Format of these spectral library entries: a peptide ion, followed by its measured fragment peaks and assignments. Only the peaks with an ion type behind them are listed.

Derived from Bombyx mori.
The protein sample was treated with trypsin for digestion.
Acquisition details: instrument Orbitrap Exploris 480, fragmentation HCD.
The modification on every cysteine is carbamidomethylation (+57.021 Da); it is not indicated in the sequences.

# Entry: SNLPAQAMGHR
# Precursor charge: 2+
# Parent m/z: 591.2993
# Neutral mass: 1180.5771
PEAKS
(141.1031, 80) int PA-CO
(169.0983, 82) int PA
(174.0883, 72) a2
(175.1204, 177) y1
(185.0571, 87) b2-NH3
(202.0836, 995) b2
(211.1448, 81) int LP
(297.1580, 82) b3-H2O
(315.1678, 66) b3
(368.1964, 41) int PAQA
(369.1989, 69) y3
(434.2202, 230) y8^2
(490.7632, 39) y9^2
(500.2434, 85) y4
(571.2817, 164) y5
(699.3417, 174) y6
(770.3796, 218) y7
(850.4084, 73) y8-NH3
(867.4316, 999) y8
(980.5185, 48) y9
Confidence in the match: very high, 99%

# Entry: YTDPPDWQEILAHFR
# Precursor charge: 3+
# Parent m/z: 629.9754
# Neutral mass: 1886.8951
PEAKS
(159.0926, 719) imm. W
(175.1199, 544) y1
(237.1249, 725) a2
(247.1098, 253) b2-H2O
(265.1201, 280) b2
(310.1412, 314) int DPP
(322.1898, 304) y2
(459.2502, 279) y3
(530.2852, 534) y4
(643.3727, 667) y5
(706.3643, 330) y11^2
(754.8916, 964) y12^2
(755.3921, 999) y12^2 M+1
(756.4626, 332) y6
(885.5002, 418) y7
(1013.5576, 346) y8
(1411.7268, 344) y11
Confidence in the match: very high, 99%

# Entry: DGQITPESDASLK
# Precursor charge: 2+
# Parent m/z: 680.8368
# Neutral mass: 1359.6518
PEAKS
(145.0617, 74) a2
(147.1139, 224) y1
(173.0570, 203) b2
(186.0887, 102) int GQ
(203.0678, 133) int SD
(215.1408, 86) int IT
(227.1042, 175) int PE
(283.1063, 190) b3-H2O
(301.1163, 781) b3
(314.1375, 96) int PES
(414.2011, 78) b4
(418.2690, 131) y4
(515.2495, 80) b5
(620.3317, 117) y6
(846.4271, 999) y8
(947.4764, 595) y9
(1060.5607, 217) y10
Confidence in the match: very high, 99%

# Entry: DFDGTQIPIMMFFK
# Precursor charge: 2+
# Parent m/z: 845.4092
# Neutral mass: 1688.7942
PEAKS
(183.1506, 104) int IP-CO
(211.1460, 164) int IP
(235.1092, 724) a2
(263.1058, 284) b2
(294.1830, 314) y2
(342.1865, 251) int PIM
(378.1311, 122) b3
(402.1664, 77) int DGTQ
(435.1560, 65) b4
(441.2539, 198) y3
(473.2310, 166) int PIMM
(518.1907, 114) b5-H2O
(536.2037, 75) b5
(572.2924, 183) y4
(620.3016, 164) int PIMMF
(646.2510, 111) b6-H2O
(664.2692, 81) b6
(703.3358, 208) y5
(767.3683, 84) int PIMMFF
(913.4733, 999) y7
(1026.5601, 160) y8
(1137.5902, 77) y9-NH3
(1154.6206, 59) y9
Confidence in the match: very high, 99%

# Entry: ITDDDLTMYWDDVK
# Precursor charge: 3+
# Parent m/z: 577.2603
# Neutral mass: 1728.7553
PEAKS
(159.0926, 854) imm. W
(187.1453, 559) a2
(215.1404, 464) b2
(217.0830, 228) int TD
(231.0627, 216) int DD
(246.1826, 772) y2
(312.1555, 147) b3-H2O
(332.1108, 183) int TDD
(346.0900, 368) int DDD
(361.2057, 440) y3
(417.1429, 448) int WDD
(445.1930, 179) b4
(447.1370, 542) int TDDD
(476.2378, 553) y4
(542.2092, 235) b5-H2O
(560.2231, 627) b5
(580.2085, 329) int YWDD
(655.2941, 278) b6-H2O
(662.3193, 999) y5
(756.3428, 145) b7-H2O
(825.3839, 961) y6
(956.4223, 315) y7
Confidence in the match: very high, 99%

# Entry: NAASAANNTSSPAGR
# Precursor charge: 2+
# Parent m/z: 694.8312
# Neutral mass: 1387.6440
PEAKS
(158.0935, 644) a2
(175.1213, 154) y1
(186.0885, 999) b2
(212.1040, 220) int AAS-H2O
(230.1156, 102) int AAS
(232.1418, 112) y2
(239.1158, 104) b3-H2O
(240.0993, 225) b3-NH3
(257.1262, 476) b3
(326.1465, 337) b4-H2O
(344.1578, 160) b4
(397.1855, 133) b5-H2O
(400.2329, 442) y4
(487.2682, 231) y5
(574.2996, 338) y6
(675.3463, 357) y7
(789.3931, 351) y8
(886.4056, 130) y9-NH3
(903.4337, 659) y9
(957.4439, 111) y10-NH3
(974.4728, 680) y10
(1045.5087, 405) y11
(1115.5125, 114) y12-NH3
(1132.5421, 823) y12
(1203.5801, 290) y13
Confidence in the match: very high, 99%